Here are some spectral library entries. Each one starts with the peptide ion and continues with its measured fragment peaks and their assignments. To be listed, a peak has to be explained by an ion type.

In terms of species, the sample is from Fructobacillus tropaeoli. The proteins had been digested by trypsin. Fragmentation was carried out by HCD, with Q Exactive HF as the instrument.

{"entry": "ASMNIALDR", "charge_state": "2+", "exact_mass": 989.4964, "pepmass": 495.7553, "peak_list": [[60.045, 6, "S immonium"], [86.097, 30, "L/I immonium"], [87.056, 4, "N immonium"], [104.053, 100, "M immonium"], [131.081, 18, "a2"], [141.066, 3, "b2-H2O"], [157.134, 8, "IA-CO internal"], [158.093, 3, "y1-NH3"], [159.077, 19, "b2"], [175.119, 42, "y1"], [185.129, 5, "IA internal"], [191.084, 12, "SM-CO internal"], [200.138, 8, "NI-CO internal"], [201.069, 6, "SM-H2O internal"], [218.095, 3, "MN-CO internal"], [219.080, 4, "SM internal"], [228.135, 5, "NI internal"], [246.090, 23, "MN internal"], [272.106, 12, "b3-H2O"], [273.118, 6, "y2-NH3"], [290.144, 10, "y2"], [333.123, 6, "SMN internal"], [386.202, 3, "y3-NH3"], [387.135, 2, "b4-NH3"], [403.229, 23, "y3"], [404.160, 6, "b4"], [474.267, 76, "y4"], [587.351, 22, "y5"], [684.364, 6, "y6-NH3"], [701.393, 29, "y6"], [832.432, 3, "y7"]]}
ID confidence: 0.99

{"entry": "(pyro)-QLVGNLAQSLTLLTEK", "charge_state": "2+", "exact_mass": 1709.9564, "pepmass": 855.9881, "peak_list": [[72.081, 100, "V immonium"], [84.045, 5, "a1"], [84.081, 8, "K-NH3 immonium"], [86.097, 69, "L/I immonium"], [87.056, 4, "N immonium"], [101.071, 7, "Q immonium"], [102.055, 4, "E immonium"], [129.102, 11, "y1-H2O"], [130.086, 8, "y1-NH3"], [147.113, 26, "y1"], [157.097, 5, "VG internal"], [172.071, 10, "GN internal"], [185.127, 5, "LA internal"], [197.129, 4, "a2"], [200.139, 5, "NL-CO internal"], [201.123, 6, "SL internal"], [225.123, 4, "b2"], [228.135, 6, "NL internal"], [258.143, 7, "y2-H2O"], [271.140, 52, "VGN internal"], [276.155, 13, "y2"], [285.155, 15, "GNL internal"], [296.197, 18, "a3"], [324.192, 39, "b3"], [356.191, 5, "GNLA internal"], [377.202, 42, "y3"], [381.211, 12, "b4"], [467.259, 7, "a5"], [472.271, 4, "y4-H2O"], [490.287, 20, "y4"], [495.256, 28, "b5"], [603.372, 7, "y5"], [608.339, 68, "b6"], [679.383, 4, "b7"], [704.414, 8, "y6"]]}
ID confidence: 0.99